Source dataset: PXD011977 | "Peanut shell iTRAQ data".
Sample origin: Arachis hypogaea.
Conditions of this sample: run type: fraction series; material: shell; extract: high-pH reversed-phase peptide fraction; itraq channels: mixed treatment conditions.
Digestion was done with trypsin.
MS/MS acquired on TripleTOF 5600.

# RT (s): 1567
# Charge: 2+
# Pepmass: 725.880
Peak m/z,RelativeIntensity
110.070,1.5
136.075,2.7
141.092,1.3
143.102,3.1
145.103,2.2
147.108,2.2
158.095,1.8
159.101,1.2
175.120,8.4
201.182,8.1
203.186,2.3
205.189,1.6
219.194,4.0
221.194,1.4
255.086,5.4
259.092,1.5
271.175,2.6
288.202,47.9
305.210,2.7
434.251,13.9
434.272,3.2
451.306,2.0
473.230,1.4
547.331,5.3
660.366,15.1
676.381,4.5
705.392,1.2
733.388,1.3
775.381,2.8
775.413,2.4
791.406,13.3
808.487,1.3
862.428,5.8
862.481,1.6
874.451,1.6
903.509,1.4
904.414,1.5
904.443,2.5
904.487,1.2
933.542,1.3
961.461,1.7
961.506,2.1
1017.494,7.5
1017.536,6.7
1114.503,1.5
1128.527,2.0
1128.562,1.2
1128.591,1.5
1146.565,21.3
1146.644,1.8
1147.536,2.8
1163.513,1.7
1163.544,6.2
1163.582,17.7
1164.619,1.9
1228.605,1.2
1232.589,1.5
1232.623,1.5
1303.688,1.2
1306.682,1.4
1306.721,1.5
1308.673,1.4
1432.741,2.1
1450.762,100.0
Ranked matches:
#1 (itraq8)-EIEDAVSDLR (confidence 0.99)
Monoisotopic mass: 1449.7618 Da
Share of listed intensity explained: 66%
Bonds covered: 7 of 9
Neutral mass: 1449.745 Da
Order not fixed by the main ion series: A5-V6, S7-D8
Ions assigned: y1 = 175.12 | y2 = 288.20 | y6 = 660.37 | y7 = 775.38 | y8 = 904.44 | y9 = 1017.54 | b1 = 434.25 | b2 = 547.33 | b3 = 676.38 | b4 = 791.41 | b6 = 961.51 | b8 = 1163.58 | y1-NH3 = 158.10 | y2-NH3 = 271.18 | y4-NH3 = 473.23 | parent = 1450.76 | intact tag = 305.21